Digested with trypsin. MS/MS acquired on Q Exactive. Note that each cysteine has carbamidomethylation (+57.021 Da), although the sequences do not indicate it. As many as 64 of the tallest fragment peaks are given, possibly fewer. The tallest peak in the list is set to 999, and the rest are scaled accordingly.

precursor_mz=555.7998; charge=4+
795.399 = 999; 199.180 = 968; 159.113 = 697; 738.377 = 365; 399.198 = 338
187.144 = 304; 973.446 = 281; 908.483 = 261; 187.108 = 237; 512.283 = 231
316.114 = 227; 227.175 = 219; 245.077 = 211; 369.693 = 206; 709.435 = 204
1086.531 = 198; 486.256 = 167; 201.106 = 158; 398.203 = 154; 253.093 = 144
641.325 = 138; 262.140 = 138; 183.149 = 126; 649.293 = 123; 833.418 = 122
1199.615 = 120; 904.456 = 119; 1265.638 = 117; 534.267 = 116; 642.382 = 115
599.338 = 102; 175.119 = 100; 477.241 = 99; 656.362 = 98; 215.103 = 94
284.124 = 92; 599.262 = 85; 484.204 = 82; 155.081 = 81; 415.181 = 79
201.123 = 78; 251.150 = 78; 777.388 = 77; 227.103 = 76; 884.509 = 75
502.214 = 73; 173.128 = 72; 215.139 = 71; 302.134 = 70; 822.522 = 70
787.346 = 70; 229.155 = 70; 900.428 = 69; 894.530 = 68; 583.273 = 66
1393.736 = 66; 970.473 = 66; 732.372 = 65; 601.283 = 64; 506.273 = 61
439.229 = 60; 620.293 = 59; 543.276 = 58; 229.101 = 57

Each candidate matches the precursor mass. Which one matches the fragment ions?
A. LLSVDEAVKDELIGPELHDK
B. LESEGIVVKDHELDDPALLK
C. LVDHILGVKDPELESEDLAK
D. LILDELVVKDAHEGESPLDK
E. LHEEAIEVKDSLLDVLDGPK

A fits best.

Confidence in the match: near certain
Peak assignments: 155.081 = internal-GP, 159.113 = internal-SV-CO, 173.128 = internal-LS-CO, 187.108 = internal-SV, 199.180 = a(2), 201.123 = internal-LS, 215.103 = internal-VD, 227.103 = internal-PE, 227.175 = b(2), 245.077 = internal-DE, 251.150 = internal-LH, 253.093 = internal-HD, 262.140 = y(2), 284.124 = internal-GPE, 302.134 = internal-SVD, 316.114 = internal-DEA, 369.693 = y(6)++, 398.203 = y(7)++, 399.198 = y(3), 415.181 = internal-VDEA, 486.256 = internal-KDEL, 512.283 = y(4), 641.325 = y(5), 738.377 = y(6), 777.388 = y(7)-H2O, 795.399 = y(7), 904.456 = y(16)++, 908.483 = y(8), 1199.615 = b(11), 1265.638 = y(11), 1393.736 = y(12)